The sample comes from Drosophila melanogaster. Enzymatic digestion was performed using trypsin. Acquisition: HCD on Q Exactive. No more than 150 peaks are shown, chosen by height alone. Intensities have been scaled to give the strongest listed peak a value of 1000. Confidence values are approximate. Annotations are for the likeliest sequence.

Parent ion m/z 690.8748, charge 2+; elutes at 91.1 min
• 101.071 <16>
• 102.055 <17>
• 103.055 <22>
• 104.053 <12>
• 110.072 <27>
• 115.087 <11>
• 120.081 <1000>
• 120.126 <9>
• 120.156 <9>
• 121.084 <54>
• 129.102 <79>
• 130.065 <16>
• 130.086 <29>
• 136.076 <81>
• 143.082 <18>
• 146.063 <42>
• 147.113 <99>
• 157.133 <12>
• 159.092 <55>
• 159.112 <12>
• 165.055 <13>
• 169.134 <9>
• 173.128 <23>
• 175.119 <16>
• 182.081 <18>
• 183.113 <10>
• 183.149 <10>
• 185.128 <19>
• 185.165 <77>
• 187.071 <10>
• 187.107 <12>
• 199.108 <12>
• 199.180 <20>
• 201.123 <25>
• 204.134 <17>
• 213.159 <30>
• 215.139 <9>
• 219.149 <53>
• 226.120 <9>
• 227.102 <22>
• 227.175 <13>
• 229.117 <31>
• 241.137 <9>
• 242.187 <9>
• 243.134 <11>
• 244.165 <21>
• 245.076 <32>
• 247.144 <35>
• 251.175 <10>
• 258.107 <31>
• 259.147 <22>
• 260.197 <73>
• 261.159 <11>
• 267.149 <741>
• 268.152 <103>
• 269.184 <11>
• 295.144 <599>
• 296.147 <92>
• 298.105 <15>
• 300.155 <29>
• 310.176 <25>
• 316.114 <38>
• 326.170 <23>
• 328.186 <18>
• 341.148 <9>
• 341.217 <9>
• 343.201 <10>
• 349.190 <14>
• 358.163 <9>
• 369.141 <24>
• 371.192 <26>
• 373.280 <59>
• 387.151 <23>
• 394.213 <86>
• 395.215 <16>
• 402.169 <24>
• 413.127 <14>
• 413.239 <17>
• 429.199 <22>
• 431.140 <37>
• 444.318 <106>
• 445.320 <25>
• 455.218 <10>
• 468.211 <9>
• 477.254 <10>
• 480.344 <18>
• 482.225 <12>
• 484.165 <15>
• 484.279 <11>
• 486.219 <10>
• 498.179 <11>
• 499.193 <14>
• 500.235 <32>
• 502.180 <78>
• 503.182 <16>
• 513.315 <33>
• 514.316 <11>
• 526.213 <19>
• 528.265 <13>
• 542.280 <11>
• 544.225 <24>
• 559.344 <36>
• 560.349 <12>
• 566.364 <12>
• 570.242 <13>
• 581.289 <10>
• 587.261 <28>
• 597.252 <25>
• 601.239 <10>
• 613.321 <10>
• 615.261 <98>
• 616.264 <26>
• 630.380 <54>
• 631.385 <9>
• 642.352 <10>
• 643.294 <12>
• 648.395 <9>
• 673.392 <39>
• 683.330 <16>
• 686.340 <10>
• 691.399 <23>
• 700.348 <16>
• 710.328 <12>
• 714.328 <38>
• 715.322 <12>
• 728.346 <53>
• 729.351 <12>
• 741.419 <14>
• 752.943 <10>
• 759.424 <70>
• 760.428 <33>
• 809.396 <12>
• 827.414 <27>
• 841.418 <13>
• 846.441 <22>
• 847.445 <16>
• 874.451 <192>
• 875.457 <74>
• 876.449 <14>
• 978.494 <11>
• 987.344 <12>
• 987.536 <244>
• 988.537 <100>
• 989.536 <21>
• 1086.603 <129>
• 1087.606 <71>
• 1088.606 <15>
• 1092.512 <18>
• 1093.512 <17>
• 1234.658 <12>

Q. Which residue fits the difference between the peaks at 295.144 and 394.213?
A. The spacing of 99.069 matches valine (V), whose residue mass is 99.068.

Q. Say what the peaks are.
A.
| m/z | ion |
|---|---|
| 120.08 | imm F |
| 267.15 | a2 |
| 295.14 | b2 |
| 987.54 | y9 |
| 874.45 | y8 |
| 1086.60 | y10 |
| 444.32 | y4 |
| 268.15 | a2 isotope |
| 988.54 | y9 isotope |
| 147.11 | y1 |
| 296.15 | b2 isotope |
| 394.21 | b3 |
| 129.10 | y1-H2O |
| 185.17 | internal-VL-CO |
| 875.46 | y8 isotope |
| 260.20 | y2 |
| 1087.61 | y10 isotope |
| 759.42 | y7 |
| 373.28 | y3 |
| 121.08 | imm F isotope |
| 630.38 | y6 |
| 219.15 | internal-FV-CO |
| 316.11 | internal-DEA |
| 431.14 | internal-DEAD |
| 559.34 | y5 |
| 247.14 | internal-FV |
| 760.43 | y7 isotope |
| 245.08 | internal-DE |
| 258.11 | internal-ADA |
| 229.12 | internal-LD |
| 213.16 | internal-VL |
| 300.16 | internal-DAL |
| 130.09 | y1-NH3 |
| 371.19 | internal-ADAL |
| 445.32 | y4 isotope |
| 201.12 | internal-LD-CO |
| 387.15 | internal-EADA |
| 429.20 | internal-LDEA |
| 989.54 | y9 2nd isotope |
| 199.18 | internal-LL-CO |
| 185.13 | internal-AL |
| 328.19 | internal-VLD |
| 102.06 | imm E |
| 413.24 | internal-DALL |
| 395.22 | b3 isotope |
| 298.11 | internal-DEA-H2O |
| 1088.61 | y10 2nd isotope |
| 741.42 | y7-H2O |
| 227.18 | internal-LL |
| 157.13 | internal-AL-CO |
| 560.35 | y5 isotope |
| 187.07 | internal-AD |
| 631.39 | y6 isotope |
| 358.16 | internal-LDE |
| 242.19 | y2-H2O |

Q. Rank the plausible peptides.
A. FFVLDEADALLK
Posterior probability: 0.99

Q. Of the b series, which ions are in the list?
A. b2 and b3.

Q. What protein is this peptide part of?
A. ATP-dependent RNA helicase Ddx1 (Ddx1, Q9VNV3), residues 366 to 377.

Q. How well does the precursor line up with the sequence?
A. Computed m/z 690.8741, giving +1.0 ppm error.